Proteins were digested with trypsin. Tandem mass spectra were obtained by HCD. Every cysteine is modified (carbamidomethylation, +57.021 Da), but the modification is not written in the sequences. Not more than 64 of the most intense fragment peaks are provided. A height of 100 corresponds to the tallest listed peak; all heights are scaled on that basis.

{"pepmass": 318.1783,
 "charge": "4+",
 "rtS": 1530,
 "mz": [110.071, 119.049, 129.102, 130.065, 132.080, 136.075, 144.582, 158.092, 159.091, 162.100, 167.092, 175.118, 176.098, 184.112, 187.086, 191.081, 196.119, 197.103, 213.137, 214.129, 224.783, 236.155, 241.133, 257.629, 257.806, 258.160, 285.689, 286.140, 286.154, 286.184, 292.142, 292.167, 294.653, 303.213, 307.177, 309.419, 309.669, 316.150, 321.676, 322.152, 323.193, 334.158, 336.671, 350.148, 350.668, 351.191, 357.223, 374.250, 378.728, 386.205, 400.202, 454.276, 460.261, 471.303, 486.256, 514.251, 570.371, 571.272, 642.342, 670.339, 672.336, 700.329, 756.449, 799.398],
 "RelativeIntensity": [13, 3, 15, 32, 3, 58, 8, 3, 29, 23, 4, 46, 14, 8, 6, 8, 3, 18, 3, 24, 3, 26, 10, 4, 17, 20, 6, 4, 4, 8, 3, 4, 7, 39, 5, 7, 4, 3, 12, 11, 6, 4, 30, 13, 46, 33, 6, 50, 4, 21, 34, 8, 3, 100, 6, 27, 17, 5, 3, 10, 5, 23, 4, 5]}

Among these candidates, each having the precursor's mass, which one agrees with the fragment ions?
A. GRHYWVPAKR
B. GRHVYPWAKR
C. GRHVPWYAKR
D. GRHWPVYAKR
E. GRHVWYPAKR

A.

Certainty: firm, 99%
Annotation: Imm-H = 110.071, Imm-Y = 136.075, y1-NH3 = 158.092, Imm-W = 159.091, b3-H2O²⁺ = 167.092, y1 = 175.118, b3²⁺ = 176.098, b2-H2O = 196.119, b2-NH3 = 197.103, b2 = 214.129, y4²⁺ = 236.155, b4²⁺ = 257.629, WV-CO internal = 258.160, y5²⁺ = 285.689, WV internal = 286.154, y2-NH3 = 286.184, y2 = 303.213, y7³⁺ = 307.177, YW-CO internal = 322.152, a3 = 323.193, b3-NH3 = 334.158, YW internal = 350.148, b5²⁺ = 350.668, b3 = 351.191, y3-NH3 = 357.223, y3 = 374.250, y6²⁺ = 378.728, b6²⁺ = 400.202, y4-NH3 = 454.276, y7²⁺ = 460.261, y4 = 471.303, a4 = 486.256, b4 = 514.251, y5 = 570.371, a5 = 672.336, b5 = 700.329, y6 = 756.449, b6 = 799.398